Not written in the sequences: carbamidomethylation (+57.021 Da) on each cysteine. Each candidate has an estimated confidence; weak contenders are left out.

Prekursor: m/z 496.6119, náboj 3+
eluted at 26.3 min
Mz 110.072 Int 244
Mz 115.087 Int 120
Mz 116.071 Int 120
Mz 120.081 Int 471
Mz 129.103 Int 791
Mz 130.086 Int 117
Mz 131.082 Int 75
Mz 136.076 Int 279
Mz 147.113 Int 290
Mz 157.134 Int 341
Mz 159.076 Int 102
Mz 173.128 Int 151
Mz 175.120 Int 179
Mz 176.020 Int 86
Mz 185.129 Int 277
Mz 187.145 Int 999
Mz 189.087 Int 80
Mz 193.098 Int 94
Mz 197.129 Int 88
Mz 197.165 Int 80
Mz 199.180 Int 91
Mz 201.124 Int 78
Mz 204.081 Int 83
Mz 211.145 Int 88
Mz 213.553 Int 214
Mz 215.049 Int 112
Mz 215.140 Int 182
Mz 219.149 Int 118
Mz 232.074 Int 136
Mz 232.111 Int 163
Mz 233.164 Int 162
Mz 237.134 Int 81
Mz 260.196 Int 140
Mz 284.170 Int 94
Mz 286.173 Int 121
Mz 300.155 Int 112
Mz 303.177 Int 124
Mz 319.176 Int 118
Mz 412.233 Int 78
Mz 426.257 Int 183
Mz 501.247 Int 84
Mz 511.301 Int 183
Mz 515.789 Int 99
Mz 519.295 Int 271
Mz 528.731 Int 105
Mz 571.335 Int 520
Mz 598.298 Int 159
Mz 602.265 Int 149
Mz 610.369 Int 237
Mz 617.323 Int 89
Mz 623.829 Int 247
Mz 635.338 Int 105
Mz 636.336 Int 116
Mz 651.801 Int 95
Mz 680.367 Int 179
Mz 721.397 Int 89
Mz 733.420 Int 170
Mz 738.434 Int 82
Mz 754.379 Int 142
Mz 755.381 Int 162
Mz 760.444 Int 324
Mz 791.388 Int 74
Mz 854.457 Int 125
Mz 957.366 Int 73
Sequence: KLTDTTEKPLWR (probable)
Modifications: none | Calculated monoisotopic mass: 1486.8144 Da | Precursor error: -0.3 ppm | Intensity explained: 12% | Cleavages seen: 5 of 11 | Species: Danio rerio | Precursor neutral mass: 1486.814 Da | Specificity: one end was not made by the enzyme
Fragment annotation: y1 (175.120) | y4 (571.335) | y4++ (286.173) | y8++ (515.789) | y10++ (623.829) | y11++ (680.367)

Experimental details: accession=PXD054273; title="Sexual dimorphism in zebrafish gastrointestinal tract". Sample source (organism): Danio rerio. Sample details: material: gastrointestinal tract. Proteolysis: trypsin. The spectra come from Q Exactive HF, and fragmentation was by HCD.